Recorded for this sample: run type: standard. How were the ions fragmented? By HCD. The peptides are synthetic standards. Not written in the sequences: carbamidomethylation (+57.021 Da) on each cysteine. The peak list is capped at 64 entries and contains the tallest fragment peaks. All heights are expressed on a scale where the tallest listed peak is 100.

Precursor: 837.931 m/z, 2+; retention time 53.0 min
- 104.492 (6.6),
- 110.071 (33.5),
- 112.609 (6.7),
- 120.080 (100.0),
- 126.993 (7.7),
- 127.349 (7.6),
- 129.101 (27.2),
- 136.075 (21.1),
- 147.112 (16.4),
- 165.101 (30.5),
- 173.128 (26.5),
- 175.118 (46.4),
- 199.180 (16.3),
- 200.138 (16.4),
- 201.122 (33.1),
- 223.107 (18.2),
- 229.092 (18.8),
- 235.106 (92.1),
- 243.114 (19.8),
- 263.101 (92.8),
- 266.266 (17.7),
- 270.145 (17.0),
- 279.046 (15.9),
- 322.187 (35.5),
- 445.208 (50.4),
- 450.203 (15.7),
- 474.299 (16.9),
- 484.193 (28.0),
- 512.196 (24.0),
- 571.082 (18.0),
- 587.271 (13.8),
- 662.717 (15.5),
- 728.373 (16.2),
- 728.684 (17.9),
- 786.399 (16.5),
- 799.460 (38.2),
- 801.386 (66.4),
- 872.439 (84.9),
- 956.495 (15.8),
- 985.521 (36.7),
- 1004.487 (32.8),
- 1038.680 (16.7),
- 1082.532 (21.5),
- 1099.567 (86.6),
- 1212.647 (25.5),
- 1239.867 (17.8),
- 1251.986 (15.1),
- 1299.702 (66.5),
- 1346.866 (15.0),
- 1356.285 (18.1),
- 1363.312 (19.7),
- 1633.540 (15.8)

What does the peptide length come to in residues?
It has 15 residues.

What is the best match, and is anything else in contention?
1. DFLSINLAGGHVEFR (confidence 0.99)

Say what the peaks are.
{"110.071": "H immonium", "120.080": "F immonium", "173.128": "internal LS-CO", "175.118": "y1", "201.122": "internal LS", "235.106": "a2", "263.101": "b2", "322.187": "y2", "445.208": "b4-H2O", "786.399": "b7-NH3", "801.386": "y7", "872.439": "y8", "985.521": "y9", "1082.532": "y10-NH3", "1099.567": "y10", "1212.647": "y11", "1299.702": "y12"}